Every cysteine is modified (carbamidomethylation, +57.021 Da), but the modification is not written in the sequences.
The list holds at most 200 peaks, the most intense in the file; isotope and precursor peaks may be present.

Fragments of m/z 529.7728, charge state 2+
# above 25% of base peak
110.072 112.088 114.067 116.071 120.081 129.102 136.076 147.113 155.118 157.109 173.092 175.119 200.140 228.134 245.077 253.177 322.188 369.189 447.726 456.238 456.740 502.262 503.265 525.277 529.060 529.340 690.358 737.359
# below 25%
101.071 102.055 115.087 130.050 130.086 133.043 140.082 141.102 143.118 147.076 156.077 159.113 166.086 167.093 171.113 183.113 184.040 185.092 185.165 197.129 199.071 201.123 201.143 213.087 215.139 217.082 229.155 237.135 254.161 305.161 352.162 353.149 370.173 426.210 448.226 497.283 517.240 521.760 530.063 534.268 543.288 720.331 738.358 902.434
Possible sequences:
1. RPDGVPDRF	secure, 99%
Modified residues: none; Elemental formula: C46H71N15O14; Share of listed intensity explained: 22%; Bonds covered: 7 of 8; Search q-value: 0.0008; Measured neutral mass: 1057.531 Da; Cleavage: one end was not made by the enzyme
Peaks accounted for: 322.188: y2, 120.081: imm F, 737.359: b7, 690.358: y6, 369.189: b3, 112.088: imm R-NH3, 525.277: b5, 352.162: b3-NH3, 254.161: b2, 166.086: y1, 738.358: b7 iso1, 720.331: b7-NH3, 517.240: y4-NH3, 534.268: y4, 902.434: y8, 497.283: a5, 426.210: b4, 305.161: y2-NH3, 237.135: b2-NH3

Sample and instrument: Species of origin: Rattus norvegicus. The sample: method: nanoLC-MS/MS, data-dependent acquisition, label-free. The peptides come from proteins digested with trypsin.